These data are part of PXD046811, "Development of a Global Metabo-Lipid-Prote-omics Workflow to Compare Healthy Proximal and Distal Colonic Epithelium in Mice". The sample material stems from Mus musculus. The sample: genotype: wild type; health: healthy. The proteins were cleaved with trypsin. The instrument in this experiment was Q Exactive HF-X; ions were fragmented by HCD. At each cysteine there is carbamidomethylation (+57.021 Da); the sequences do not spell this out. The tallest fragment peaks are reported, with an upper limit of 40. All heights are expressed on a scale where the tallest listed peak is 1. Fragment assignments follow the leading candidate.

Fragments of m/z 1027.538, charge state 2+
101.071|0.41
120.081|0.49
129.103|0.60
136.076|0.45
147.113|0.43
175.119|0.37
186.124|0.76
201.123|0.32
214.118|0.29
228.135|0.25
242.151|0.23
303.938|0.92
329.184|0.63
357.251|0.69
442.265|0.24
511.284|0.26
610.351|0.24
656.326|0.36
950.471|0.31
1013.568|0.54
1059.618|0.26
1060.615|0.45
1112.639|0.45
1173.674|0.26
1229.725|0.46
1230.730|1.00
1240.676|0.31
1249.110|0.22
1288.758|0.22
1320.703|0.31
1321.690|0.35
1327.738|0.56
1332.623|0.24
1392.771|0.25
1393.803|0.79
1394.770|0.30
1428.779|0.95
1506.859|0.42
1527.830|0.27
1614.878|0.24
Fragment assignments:
mz,ion
147.11,y1
357.25,y3
1060.62,y10
1173.67,y11
1230.73,y12
1506.86,y14
129.10,y1-H2O
214.12,int(AAA)
242.15,int(GAL)
329.18,int(SGAL)
120.08,immonium F
136.08,immonium Y
Ranked matches:
* MGGSSGALYGLFLTAAAQ(+0.98)PLK | 0.70
Measured neutral mass: 2053.061 Da